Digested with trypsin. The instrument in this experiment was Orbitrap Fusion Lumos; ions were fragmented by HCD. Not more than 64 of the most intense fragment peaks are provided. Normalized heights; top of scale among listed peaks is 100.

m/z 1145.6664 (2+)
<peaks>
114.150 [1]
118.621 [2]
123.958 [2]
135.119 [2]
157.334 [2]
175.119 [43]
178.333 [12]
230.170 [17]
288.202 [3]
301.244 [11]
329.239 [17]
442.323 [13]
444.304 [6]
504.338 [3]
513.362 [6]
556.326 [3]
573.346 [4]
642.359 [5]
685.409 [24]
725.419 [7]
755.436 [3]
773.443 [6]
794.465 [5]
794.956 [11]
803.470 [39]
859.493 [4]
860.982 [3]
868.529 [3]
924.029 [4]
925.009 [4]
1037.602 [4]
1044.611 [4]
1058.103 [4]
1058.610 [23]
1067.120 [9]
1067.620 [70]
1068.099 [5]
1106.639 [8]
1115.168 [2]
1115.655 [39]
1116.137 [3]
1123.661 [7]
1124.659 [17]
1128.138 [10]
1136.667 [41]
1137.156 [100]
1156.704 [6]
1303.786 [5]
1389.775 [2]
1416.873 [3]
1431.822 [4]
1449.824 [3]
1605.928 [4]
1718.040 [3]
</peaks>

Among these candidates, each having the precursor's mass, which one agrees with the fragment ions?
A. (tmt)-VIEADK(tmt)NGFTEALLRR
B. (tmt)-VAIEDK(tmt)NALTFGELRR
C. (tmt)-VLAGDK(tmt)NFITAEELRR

The answer is C. Match counts for b and y ions: 7 for A, 8 for B and 17 for C.

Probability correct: 99%
Fragment annotation: 175.119: y1; 230.170: whole tag; 301.244: a1; 329.239: b1; 442.323: b2; 444.304: y3; 513.362: b3; 556.326: y4-NH3; 573.346: y4; 685.409: b5; 794.465: y11-H2O^2; 794.956: y11-NH3^2; 803.470: y11^2; 859.493: b12^2; 860.982: y12^2; 924.029: b13^2; 925.009: y14^2; 1058.610: b15^2; 1136.667: prec-H2O^2; 1137.156: prec-NH3^2; 1156.704: b7; 1303.786: b8; 1416.873: b9; 1605.928: y11